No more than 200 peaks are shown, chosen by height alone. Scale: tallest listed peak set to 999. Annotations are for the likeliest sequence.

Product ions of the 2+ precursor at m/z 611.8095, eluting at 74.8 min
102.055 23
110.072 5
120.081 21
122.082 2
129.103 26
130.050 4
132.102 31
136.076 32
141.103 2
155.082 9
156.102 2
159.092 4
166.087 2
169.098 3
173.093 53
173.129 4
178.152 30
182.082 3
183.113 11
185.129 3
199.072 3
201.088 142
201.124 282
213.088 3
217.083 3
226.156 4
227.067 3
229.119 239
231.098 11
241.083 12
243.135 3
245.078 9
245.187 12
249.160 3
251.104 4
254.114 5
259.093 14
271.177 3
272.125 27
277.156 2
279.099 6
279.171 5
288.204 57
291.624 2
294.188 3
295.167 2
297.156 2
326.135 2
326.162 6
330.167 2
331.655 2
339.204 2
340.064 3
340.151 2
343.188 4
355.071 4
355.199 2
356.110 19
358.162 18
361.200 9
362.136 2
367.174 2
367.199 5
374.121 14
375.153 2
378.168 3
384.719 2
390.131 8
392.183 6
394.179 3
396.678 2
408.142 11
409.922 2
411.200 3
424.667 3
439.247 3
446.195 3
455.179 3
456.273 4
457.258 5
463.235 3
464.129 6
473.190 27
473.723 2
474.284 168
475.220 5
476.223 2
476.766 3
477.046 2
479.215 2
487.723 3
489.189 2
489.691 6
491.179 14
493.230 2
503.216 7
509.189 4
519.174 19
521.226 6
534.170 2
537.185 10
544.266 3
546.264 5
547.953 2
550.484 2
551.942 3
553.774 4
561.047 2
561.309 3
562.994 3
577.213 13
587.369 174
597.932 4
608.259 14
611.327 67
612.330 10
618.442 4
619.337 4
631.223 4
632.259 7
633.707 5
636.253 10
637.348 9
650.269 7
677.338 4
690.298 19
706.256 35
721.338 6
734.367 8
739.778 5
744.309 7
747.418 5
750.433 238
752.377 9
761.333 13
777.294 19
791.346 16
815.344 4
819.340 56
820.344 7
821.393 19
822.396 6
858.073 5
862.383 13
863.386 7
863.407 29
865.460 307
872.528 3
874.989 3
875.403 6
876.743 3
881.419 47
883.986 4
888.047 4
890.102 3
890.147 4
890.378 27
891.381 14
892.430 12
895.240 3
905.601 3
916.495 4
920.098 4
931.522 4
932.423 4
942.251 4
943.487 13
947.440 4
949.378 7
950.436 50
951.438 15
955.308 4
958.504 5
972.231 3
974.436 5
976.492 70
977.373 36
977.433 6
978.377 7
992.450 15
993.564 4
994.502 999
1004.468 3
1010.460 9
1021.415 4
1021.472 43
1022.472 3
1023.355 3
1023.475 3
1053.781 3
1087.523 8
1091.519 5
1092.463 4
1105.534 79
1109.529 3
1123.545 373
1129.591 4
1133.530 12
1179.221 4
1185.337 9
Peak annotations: imm(E) at 102.055, y1 at 132.102, imm(Y) at 136.076, imm(W) at 159.092, a2 at 201.124, internal ED-CO at 217.083, internal ED-H2O at 227.067, b2 at 229.119, internal EE-CO at 231.098, internal EE-H2O at 241.083, internal ED at 245.078, internal YL-CO at 249.160, internal DY-CO at 251.104, internal EE at 259.093, y2-NH3 at 271.177, internal YL at 277.156, internal DY at 279.099, y2 at 288.204, y4(2+) at 294.188, a3 at 330.167, b3-H2O at 340.151, internal WR at 343.188, internal EED-H2O at 356.110, b3 at 358.162, internal EED at 374.121, internal EDY-H2O at 390.131, internal DYL at 392.183, internal EDY at 408.142, b4-H2O at 455.179, y3-H2O at 456.273, y3-NH3 at 457.258, internal YLW at 463.235, b4 at 473.190, y3 at 474.284, internal EDYL at 521.226, internal EEDY at 537.185, b8(2+) at 546.264, y4 at 587.369, a5 at 608.259, internal YLWR at 619.337, b5 at 636.253, y5 at 750.433, y6 at 865.460, y7-H2O at 976.492, y7 at 994.502, b8 at 1091.519, y8-H2O at 1105.534, y8 at 1123.545
Sequence: VEEDYLWRI
Conf.: very high, 99%
PTMs: none; Chemical formula: C57H83N13O17; Precursor mass error: +1.2 ppm; Backbone bonds with an ion: 8 of 8; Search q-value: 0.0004; Organism: Homo sapiens; Order not shown by the fragments: none

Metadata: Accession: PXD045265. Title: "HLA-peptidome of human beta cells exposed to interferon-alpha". Organism(s): Homo sapiens. Experimental condition: strain: ECN90 beta-cell line; material: pancreatic beta cells; treatment: interferon-alpha; fraction: even HPLC fractions pool. The experiment did not involve protease digestion of the sample. Mass spectrometer used: Q Exactive HF.